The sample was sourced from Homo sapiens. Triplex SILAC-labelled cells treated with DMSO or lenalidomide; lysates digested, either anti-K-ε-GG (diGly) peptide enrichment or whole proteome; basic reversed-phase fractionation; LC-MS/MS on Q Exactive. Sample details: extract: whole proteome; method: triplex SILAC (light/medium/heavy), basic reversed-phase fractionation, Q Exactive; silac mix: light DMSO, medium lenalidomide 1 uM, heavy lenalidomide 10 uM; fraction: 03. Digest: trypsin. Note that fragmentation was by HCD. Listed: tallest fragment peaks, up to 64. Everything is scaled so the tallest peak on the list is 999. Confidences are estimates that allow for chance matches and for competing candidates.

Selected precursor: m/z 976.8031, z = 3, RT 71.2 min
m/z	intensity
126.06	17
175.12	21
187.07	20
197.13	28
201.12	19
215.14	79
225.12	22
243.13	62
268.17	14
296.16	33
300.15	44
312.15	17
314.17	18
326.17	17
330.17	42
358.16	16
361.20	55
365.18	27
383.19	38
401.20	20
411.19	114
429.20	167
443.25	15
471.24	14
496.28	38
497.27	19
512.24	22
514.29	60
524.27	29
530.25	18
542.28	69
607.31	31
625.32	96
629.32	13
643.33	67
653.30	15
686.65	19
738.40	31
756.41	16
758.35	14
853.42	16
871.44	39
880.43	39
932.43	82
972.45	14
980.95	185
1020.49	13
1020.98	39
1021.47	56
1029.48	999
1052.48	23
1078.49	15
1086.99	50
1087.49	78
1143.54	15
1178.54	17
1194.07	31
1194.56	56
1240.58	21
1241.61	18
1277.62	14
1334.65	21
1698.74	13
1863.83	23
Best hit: ELADITLDPPPNC[+57.0215]SAGPKGDNIYEWR [0.99]
PTMs: carbamidomethylation on C13
Elemental formula: C128H194N34O43S
Precursor mass error: +3.9 ppm
Cleavages seen: 16 of 25
Species: Homo sapiens
Ions assigned: [(175.12, "y(1) +R"), (361.20, "y(2) +W"), (653.30, "y(4) +YE"), (880.43, "y(6) +NI"), (1052.48, "y(8) +GD"), (1277.62, "y(10) +PK"), (1334.65, "y(11) +G"), (1863.83, "y(16)"), (932.43, "y(16)^2"), (980.95, "y(17)^2 +P"), (1029.48, "y(18)^2 +P"), (1086.99, "y(19)^2 +D"), (1143.54, "y(20)^2 +L"), (1194.07, "y(21)^2 +T"), (243.13, "b(2) +EL"), (314.17, "b(3) +A"), (429.20, "b(4) +D"), (542.28, "b(5) +I"), (643.33, "b(6) +T"), (756.41, "b(7) +L"), (871.44, "b(8) +D"), (972.45, "y(17)-NH3^2"), (1020.98, "y(18)-NH3^2"), (1078.49, "y(19)-NH3^2"), (1241.61, "y(22)-H2O^2"), (225.12, "b(2)-H2O"), (296.16, "b(3)-H2O"), (411.19, "b(4)-H2O"), (524.27, "b(5)-H2O"), (625.32, "b(6)-H2O"), (738.40, "b(7)-H2O"), (853.42, "b(8)-H2O"), (215.14, "a(2)"), (401.20, "a(4)"), (514.29, "a(5)"), (187.07, "internal-AD"), (300.15, "internal-LAD"), (312.15, "internal-DIT-H2O"), (326.17, "internal-LDP"), (330.17, "internal-DIT"), (443.25, "internal-DITL"), (1021.47, "y(18)-NH3^2 isotope"), (1087.49, "y(19)^2 isotope")]